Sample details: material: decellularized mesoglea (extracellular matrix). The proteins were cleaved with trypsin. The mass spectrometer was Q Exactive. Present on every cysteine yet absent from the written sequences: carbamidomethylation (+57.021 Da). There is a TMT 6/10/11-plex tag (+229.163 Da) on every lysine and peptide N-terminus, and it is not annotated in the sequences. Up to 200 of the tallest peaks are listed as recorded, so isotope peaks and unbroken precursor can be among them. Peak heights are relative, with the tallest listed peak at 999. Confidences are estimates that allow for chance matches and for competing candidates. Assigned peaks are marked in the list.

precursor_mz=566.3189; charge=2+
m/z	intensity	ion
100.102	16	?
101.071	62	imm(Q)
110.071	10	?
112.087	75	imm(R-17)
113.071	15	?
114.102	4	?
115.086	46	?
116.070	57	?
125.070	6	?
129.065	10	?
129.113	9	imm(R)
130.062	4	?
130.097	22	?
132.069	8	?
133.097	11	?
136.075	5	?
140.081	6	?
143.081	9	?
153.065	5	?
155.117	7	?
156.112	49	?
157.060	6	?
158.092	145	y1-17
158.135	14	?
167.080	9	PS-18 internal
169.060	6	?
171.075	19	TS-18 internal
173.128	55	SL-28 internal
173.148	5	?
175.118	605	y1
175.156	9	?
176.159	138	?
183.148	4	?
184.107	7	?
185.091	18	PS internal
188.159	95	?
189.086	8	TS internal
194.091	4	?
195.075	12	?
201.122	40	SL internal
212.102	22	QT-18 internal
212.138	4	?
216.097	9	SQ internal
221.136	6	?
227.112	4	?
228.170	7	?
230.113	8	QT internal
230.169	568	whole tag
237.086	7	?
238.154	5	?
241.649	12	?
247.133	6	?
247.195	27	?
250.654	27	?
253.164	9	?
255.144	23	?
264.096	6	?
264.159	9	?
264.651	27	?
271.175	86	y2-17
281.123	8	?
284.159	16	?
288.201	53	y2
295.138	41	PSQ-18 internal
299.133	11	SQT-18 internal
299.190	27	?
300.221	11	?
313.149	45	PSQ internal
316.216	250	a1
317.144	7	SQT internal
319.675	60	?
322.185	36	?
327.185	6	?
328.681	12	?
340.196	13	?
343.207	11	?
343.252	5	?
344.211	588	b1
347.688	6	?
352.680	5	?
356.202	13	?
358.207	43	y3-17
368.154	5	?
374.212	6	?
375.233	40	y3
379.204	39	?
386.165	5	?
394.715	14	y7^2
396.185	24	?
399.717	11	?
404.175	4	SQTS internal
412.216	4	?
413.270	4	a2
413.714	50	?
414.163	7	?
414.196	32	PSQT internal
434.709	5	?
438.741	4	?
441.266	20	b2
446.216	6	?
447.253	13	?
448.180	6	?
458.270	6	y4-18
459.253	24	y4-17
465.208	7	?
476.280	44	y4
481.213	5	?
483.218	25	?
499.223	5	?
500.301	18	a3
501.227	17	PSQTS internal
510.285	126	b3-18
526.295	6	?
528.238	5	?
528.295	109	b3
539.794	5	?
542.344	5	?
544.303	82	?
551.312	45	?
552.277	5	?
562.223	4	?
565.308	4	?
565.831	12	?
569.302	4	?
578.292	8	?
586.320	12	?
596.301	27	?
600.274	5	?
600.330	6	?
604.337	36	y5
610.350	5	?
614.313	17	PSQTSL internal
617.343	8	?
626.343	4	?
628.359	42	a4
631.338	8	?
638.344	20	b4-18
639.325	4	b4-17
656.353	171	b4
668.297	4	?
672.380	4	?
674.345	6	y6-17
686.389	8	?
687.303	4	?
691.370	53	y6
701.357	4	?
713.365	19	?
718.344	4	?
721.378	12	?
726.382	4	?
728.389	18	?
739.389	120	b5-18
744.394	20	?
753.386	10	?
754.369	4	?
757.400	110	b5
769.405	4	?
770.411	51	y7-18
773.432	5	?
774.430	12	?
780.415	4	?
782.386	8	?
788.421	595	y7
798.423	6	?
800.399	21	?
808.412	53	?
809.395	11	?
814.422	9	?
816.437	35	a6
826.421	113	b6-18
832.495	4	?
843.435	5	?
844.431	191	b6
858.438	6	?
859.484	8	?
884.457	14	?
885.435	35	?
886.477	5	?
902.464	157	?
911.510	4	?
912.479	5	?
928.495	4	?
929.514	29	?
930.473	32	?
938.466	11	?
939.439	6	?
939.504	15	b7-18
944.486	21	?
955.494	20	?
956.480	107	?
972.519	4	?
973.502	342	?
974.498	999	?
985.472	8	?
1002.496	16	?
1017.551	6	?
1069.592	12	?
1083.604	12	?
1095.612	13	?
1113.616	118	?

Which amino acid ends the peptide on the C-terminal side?
Arginine [R].

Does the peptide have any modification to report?
Nope.

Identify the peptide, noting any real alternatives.
NPSQTSLR
ID confidence: 0.99